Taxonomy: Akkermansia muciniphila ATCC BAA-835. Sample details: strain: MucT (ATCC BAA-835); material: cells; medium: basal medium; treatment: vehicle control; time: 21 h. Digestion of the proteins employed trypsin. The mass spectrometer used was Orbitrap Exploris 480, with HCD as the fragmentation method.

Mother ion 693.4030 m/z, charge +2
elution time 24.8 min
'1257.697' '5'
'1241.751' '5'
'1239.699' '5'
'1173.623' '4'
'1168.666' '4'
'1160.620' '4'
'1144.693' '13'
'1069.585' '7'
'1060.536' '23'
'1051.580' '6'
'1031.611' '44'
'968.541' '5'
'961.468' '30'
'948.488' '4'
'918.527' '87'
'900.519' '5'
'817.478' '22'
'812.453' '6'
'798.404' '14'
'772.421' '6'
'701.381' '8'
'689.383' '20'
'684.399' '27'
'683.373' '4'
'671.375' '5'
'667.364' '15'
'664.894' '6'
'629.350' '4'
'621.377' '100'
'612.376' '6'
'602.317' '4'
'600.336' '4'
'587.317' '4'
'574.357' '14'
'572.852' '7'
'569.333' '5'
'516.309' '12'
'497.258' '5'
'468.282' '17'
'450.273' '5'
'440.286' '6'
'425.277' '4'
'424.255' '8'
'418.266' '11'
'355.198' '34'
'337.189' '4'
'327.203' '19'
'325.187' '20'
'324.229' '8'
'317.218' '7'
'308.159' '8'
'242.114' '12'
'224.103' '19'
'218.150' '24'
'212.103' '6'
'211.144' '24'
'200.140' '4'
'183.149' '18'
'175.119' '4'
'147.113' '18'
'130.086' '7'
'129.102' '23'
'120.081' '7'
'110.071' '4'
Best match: GSPLITKDGVTVAK
Confidence: near certain
Other candidates: -
Mods: none
Theoretical neutral mass: 1384.7926 Da
Matched intensity: 78%
Protein: Chaperonin GroEL (groEL, B2UKV8)
Species: Akkermansia muciniphila
Order taken from the database: G9-V10
Peak assignments: 147.113 is y1 | 218.150 is y2 | 317.218 is y3 | 418.266 is y4 | 574.357 is y6 | 689.383 is y7 | 817.478 is y8 | 918.527 is y9 | 1031.611 is y10 | 516.309 is y10²⁺ | 1144.693 is y11 | 572.852 is y11²⁺ | 1241.751 is y12 | 621.377 is y12²⁺ | 664.894 is y13²⁺ | 242.114 is b3 | 355.198 is b4 | 468.282 is b5 | 569.333 is b6 | 812.453 is b8 | 968.541 is b10 | 1069.585 is b11 | 1168.666 is b12 | 1239.699 is b13 | 129.102 is y1-H2O | 130.086 is y1-NH3 | 200.140 is y2-H2O | 671.375 is y7-H2O | 900.519 is y9-H2O | 612.376 is y12-H2O²⁺ | 224.103 is b3-H2O | 337.189 is b4-H2O | 450.273 is b5-H2O | 1051.580 is b11-H2O | 327.203 is a4 | 440.286 is a5 | 684.399 is precursor-H2O²⁺ | 183.149 is int PL-CO | 211.144 is int PL | 324.229 is int PLI | 425.277 is int PLIT